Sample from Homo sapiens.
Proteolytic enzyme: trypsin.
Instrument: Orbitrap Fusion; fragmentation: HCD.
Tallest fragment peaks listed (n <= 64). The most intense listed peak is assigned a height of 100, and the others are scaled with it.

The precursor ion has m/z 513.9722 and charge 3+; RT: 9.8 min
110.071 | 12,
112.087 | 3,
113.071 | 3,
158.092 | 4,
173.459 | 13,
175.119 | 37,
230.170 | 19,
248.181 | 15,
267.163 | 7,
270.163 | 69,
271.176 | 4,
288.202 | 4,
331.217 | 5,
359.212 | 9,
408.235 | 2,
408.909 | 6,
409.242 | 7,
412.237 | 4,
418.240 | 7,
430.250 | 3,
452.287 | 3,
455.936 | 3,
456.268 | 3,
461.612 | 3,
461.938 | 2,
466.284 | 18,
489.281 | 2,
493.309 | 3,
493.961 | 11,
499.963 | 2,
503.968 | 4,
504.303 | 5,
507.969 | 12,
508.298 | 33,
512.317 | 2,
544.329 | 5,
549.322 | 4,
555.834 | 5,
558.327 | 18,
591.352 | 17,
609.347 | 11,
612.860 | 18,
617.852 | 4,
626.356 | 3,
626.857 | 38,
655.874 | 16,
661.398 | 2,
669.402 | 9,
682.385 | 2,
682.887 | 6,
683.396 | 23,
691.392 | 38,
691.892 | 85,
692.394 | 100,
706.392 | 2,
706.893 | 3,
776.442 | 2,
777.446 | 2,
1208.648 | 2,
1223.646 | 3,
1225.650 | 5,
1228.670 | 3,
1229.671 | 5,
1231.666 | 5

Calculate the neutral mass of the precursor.
The neutral mass is 1538.895 Da, from (m/z − 1.00728) × 3.

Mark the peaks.
175.119 y_1
288.202 y_2
609.347 y_5
512.317 y_7²⁺
555.834 y_8²⁺
591.352 y_9²⁺
359.212 b_1
430.250 b_2
466.284 b_5²⁺
558.327 b_7²⁺
626.857 b_8²⁺
683.396 b_9²⁺
158.092 y_1-NH3
271.176 y_2-NH3
408.235 y_3-NH3
412.237 b_2-H2O
549.322 b_7-H2O²⁺
617.852 b_8-H2O²⁺
331.217 a_1
507.969 p-H2O³⁺
508.298 p-NH3³⁺
110.071 immonium H
112.087 immonium R-NH3
230.170 tag ion

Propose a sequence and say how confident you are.
* (tmt)-EASGK(tmt)PSHLR (prob. 0.99)

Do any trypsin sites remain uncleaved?
No missed sites.